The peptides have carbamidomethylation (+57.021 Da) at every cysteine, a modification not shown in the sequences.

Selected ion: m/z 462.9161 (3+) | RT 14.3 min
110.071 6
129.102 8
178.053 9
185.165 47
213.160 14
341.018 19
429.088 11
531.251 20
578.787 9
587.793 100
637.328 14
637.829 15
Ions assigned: 531.251 -> y8^2; 587.793 -> y9^2 +L; 637.328 -> y10^2 +V; 213.160 -> b2 +LV; 578.787 -> y9-18^2; 185.165 -> a2; 637.829 -> y10^2 iso1
Peptide candidates:
#1 LVLTNEQERER - 85%
Theoretical neutral mass: 1385.7263 Da
Precursor mass error: +0.1 ppm
Bond coverage: 3 of 10

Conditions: Sample conditions: material: biological traces on historical clothing; extract: SDS-PAGE single band, trypsin digest. Proteolysis was carried out with trypsin. Mass spectrometer: Orbitrap Astral.